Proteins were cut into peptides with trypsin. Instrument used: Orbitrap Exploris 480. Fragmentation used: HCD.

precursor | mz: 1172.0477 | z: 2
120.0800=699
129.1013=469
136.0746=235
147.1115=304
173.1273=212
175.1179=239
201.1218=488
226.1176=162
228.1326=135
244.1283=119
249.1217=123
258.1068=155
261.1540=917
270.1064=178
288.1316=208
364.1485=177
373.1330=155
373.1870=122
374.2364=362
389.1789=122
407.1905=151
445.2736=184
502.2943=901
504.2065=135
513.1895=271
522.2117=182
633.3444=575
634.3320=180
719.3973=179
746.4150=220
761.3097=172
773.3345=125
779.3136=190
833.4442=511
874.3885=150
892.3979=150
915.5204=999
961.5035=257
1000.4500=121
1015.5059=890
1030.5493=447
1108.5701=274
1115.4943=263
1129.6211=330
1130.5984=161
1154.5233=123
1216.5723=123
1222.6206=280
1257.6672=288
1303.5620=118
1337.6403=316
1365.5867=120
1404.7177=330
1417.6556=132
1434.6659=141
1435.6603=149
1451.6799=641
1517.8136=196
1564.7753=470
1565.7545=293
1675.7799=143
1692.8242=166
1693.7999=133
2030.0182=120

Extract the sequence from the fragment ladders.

Precursor neutral mass is 2342.081 Da (m/z 1172.0477, charge state 2+).

y series from the C-terminal end, starting value H2O + H+ (19.018):
y1 147.1115: +128.0937 = K
y2 261.1540: +114.0425 = N
y3 374.2364: +113.0824 = L/I
y4 445.2736: +71.0372 = A
y5 502.2943: +57.0207 = G
y7 746.4150: +244.1207 = tentatively F + P, or L/I + M, order unknown
y8 833.4442: +87.0292 = S
y9 961.5035: +128.0593 = Q
y10 1108.5701: +147.0666 = F
y11 1222.6206: +114.0505 = N
y12 1337.6403: +115.0197 = D
y13 1451.6799: +114.0396 = N
y14 1564.7753: +113.0954 = L/I
y15 1692.8242: +128.0489 = Q
End of the y ladder to MH+: 650.26 = a gap, not read here

b series, N-terminal residue first, counted from a proton (1.007):
b 407.1905: +406.1832 = a gap, not read here
b 522.2117: +115.0212 = D
b 779.3136: +257.1019 = tentatively A + W, or C(+57.02) + P, or E + Q, order unknown
b 892.3979: +113.0843 = L/I

From b 522.2117, y 1692.8242 and the neutral mass: 129.06 = E

Reading, N- to C-terminus: <gap 406.1832>DEQLNDNFQS<gap 244.1207>GALNK (unresolved stretches are given as masses). I and L are not distinguished.

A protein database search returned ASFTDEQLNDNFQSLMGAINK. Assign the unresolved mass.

Gap 406.1832 -> ASFT (406.185)
Gap 244.1207 -> LM (244.125)
Calculated mass 2342.085 Da; observed 2342.081 Da.

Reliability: firm
Annotation: 147.1115 y1+; 261.1540 y2+; 374.2364 y3+; 445.2736 y4+; 502.2943 y5+; 746.4150 y7+; 833.4442 y8+; 961.5035 y9+; 1108.5701 y10+; 1222.6206 y11+; 1337.6403 y12+; 1451.6799 y13+; 1564.7753 y14+; 1692.8242 y15+; 407.1905 b4+; 522.2117 b5+; 779.3136 b7+; 892.3979 b8+; 129.1013 y1-H2O+; 244.1283 y2-NH3+; 1434.6659 y13-NH3+; 1675.7799 y15-NH3+; 288.1316 b3-H2O+; 389.1789 b4-H2O+; 504.2065 b5-H2O+; 761.3097 b7-H2O+; 874.3885 b8-H2O+; 173.1273 int SL-CO; 201.1218 int SL; 228.1326 int LN; 249.1217 int FT; 258.1068 int EQ; 364.1485 int FTD; 373.1330 int DEQ; 373.1870 int LMGA; 120.0800 Imm-F; 1435.6603 y13-NH3+ 13C